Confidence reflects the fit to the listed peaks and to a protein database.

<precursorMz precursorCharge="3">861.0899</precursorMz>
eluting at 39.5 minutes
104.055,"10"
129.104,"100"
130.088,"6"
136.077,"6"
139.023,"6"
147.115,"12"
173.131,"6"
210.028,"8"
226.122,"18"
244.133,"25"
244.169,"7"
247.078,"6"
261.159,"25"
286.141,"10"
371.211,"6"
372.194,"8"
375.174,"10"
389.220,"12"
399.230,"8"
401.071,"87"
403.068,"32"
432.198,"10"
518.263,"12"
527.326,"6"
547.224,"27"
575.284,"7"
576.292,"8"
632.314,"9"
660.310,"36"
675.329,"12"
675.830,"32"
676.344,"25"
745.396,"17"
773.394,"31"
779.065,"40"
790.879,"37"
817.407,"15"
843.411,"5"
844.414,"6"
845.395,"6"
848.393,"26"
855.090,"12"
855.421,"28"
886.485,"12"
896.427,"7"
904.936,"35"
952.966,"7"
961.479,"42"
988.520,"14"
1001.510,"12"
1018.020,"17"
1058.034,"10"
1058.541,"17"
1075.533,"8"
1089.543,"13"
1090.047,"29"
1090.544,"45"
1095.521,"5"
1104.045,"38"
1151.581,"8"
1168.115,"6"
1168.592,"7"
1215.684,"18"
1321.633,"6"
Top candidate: MDKGDIIIDGGNSNYKDNLEQNK (very high, 99%)
Mods: none; Mass error: +13.7 ppm; Intensity explained: 66%; Cleavages seen: 17 of 22; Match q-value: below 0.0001; From protein: Decarboxylating 6-phosphogluconate dehydrogenase (gnd, A0AB35G114); Position in protein: 86-108; Protein's organism: Leuconostoc gelidum; Precursor neutral mass: 2580.248 Da
What each peak is: M immonium 104.055, y1-H2O 129.104, y1-NH3 130.088, Y immonium 136.077, y1 147.115, y2-NH3 244.133, b2 247.078, y2 261.159, int(GDI) 286.141, y3-H2O 371.211, y3-NH3 372.194, b3 375.174, y3 389.220, int(GDII) 399.230, b4 432.198, y4 518.263, b5 547.224, y9++ 576.292, a6 632.314, b6 660.310, y6 745.396, b7 773.394, y21+++ 779.065, y14++ 790.879, y22+++ 817.407, y15++ 848.393, parent-H2O+++ 855.090, parent-NH3+++ 855.421, b8 886.485, y16-NH3++ 896.427, y16++ 904.936, y17-NH3++ 952.966, y17++ 961.479, y8 988.520, b9 1001.510, y18++ 1018.020, b10 1058.541, y19++ 1075.533, y20++ 1104.045, y9 1151.581

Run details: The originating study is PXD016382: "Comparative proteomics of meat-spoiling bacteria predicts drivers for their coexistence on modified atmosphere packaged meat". Conditions of this sample: material: bacterial cells; medium: meat simulation medium; time: exponential growth phase. The proteins had been digested by trypsin. Tandem mass spectra were obtained on Q Exactive HF-X by means of HCD fragmentation.